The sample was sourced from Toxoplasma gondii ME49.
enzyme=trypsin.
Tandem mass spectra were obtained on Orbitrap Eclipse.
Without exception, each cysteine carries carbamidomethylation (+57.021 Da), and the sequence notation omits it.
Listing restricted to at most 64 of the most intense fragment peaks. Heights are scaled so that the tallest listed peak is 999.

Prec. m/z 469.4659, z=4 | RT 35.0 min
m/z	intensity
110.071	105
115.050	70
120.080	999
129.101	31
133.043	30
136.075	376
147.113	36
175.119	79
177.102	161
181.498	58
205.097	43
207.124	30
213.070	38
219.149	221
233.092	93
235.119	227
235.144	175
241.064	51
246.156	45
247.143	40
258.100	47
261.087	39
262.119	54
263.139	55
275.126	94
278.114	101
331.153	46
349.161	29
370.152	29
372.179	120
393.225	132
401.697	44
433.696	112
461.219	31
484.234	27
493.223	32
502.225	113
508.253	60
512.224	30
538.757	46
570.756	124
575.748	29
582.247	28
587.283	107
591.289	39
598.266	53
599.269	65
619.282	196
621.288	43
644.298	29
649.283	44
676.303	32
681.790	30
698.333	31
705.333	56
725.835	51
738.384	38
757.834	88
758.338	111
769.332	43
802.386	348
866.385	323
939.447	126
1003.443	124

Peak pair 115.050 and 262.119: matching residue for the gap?
Between the peaks lies a gap of 147.069, matching phenylalanine (F), for which the residue mass is 147.068.

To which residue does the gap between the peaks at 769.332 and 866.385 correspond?
The distance between the peaks is 97.053, which fits the residue mass of proline (P), 97.053.

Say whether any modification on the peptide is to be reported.
Yes, the peptide is modified: oxidation on M12.

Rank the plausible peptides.
GGFVYNPHHPNM[Oxidation]DFAR
Certainty: almost certain, 99%
Close rivals: none in contention

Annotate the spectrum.
110.07 is H immonium, 115.05 is b(2), 120.08 is F immonium, 136.08 is Y immonium, 175.12 is y(1), 177.10 is internal-GF-CO, 205.10 is internal-GF, 207.12 is internal-PH-CO, 219.15 is internal-FV-CO, 235.12 is internal-PH, 235.14 is internal-VY-CO, 246.16 is y(2), 247.14 is internal-FV, 262.12 is b(3), 263.14 is internal-VY, 275.13 is internal-HH, 278.11 is internal-YN, 349.16 is internal-NPH, 372.18 is internal-PHH, 393.23 is y(3), 401.70 is y(7)-CH4SO²⁺, 433.70 is y(7)²⁺, 493.22 is y(8)-H2O²⁺, 502.23 is y(8)²⁺, 508.25 is y(4), 512.22 is internal-YNPH, 538.76 is y(9)-CH4SO²⁺, 570.76 is y(9)²⁺, 587.28 is y(10)-CH4SO²⁺, 591.29 is y(5)-CH4SO, 619.28 is y(10)²⁺, 676.30 is y(11)²⁺, 705.33 is y(6)-CH4SO, 725.84 is y(12)-CH4SO²⁺, 757.83 is y(12)²⁺, 758.34 is y(12)²⁺ M+1, 769.33 is y(6), 802.39 is y(7)-CH4SO, 866.39 is y(7), 939.45 is y(8)-CH4SO, 1003.44 is y(8)